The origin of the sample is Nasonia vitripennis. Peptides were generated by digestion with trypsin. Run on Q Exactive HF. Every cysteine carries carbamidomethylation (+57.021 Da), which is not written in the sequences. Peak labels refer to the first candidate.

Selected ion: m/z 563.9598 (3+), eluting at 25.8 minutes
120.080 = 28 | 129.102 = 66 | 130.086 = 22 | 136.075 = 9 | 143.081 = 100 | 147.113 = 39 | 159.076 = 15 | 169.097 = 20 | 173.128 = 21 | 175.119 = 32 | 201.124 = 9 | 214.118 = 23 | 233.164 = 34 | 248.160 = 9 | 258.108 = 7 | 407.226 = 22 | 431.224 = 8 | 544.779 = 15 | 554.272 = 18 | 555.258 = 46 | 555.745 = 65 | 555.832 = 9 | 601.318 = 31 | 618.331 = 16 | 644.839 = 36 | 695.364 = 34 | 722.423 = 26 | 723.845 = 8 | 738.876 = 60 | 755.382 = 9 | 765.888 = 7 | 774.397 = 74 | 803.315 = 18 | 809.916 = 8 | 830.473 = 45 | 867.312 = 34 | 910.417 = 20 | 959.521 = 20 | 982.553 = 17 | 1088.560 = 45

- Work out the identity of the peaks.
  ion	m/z
y1-H2O	129.102
y1-NH3	130.086
b2	143.081
y1	147.113
AS internal	159.076
SI-CO internal	173.128
SI internal	201.124
b3	214.118
y2	248.160
y7-NH3^2	407.226
y9^2	544.779
y10^2	601.318
y11^2	644.839
y12^2	695.364
y13^2	738.876
y14-NH3^2	765.888
y14^2	774.397
y15^2	809.916
y7	830.473
y8	959.521
y9	1088.560

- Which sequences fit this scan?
  AAASTSIEEPVRETTK (confidence 99%)